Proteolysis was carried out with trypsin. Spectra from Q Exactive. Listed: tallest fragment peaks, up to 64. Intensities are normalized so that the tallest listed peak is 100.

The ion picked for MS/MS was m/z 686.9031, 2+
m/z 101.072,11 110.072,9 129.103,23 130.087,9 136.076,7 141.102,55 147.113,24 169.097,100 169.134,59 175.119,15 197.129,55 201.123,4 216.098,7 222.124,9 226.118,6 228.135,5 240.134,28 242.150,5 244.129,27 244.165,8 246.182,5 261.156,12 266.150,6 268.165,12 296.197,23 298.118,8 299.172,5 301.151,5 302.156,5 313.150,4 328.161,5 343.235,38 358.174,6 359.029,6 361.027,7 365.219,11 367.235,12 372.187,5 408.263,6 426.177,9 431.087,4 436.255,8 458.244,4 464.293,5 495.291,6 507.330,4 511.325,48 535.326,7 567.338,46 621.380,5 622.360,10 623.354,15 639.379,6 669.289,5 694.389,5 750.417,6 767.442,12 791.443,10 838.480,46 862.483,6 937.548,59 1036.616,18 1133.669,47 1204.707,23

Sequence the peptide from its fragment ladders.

The precursor's neutral mass is 1371.792 Da, given m/z 686.9031 and charge 2+.

y ladder from the C-terminus, baseline water + proton = 19.018:
y1 147.113: +128.095 = K
y2 246.182: +99.069 = V
y3 343.235: +97.053 = P
y5 511.325: +168.090 = maybe A + P; order not shown
y6 639.379: +128.054 = Q
y7 767.442: +128.063 = Q
y8 838.480: +71.038 = A
y9 937.548: +99.068 = V
y10 1036.616: +99.068 = V
y11 1133.669: +97.053 = P
y12 1204.707: +71.038 = A
Final y -> MH+: 168.09 = maybe A + P; order not shown

b ions read from the N-terminal end; the starting point is a proton (1.007):
b2 169.097: +168.090 = maybe A + P; order not shown
b3 240.134: +71.037 = A
b5 436.255: +196.121 = maybe P + V; order not shown
b6 535.326: +99.071 = V
b ion 862.483: +327.157 = a gap, not read here

These steps get as far as (168.090 Da)APVVAQQ(168.090 Da)PVK, leaving the gaps open.

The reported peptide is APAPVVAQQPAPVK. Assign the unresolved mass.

The gap of 168.090 is AP, calculated 168.090.
The gap of 168.090 is PA, calculated 168.090.
Its calculated mass is 1371.787 Da, and the precursor gives 1371.792.

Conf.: near certain
Peak identities: Imm-Q 101.072; y1-H2O 129.103; y1-NH3 130.087; a2 141.102; y1 147.113; b2 169.097; int(PV-CO) 169.134; int(PV) 197.129; b3-H2O 222.124; int(QP) 226.118; b3 240.134; y2 246.182; int(PAP) 266.150; int(APV) 268.165; int(PVV) 296.197; int(VAQ) 299.172; int(AQQ) 328.161; y3 343.235; int(PAPV) 365.219; int(APVV) 367.235; a5 408.263; b5 436.255; int(PVVAQ) 495.291; a6 507.330; y5 511.325; b6 535.326; y11++ 567.338; y6-NH3 622.360; int(PVVAQQ) 623.354; y6 639.379; y7-NH3 750.417; y7 767.442; y8 838.480; b9 862.483; y9 937.548; y10 1036.616; y11 1133.669; y12 1204.707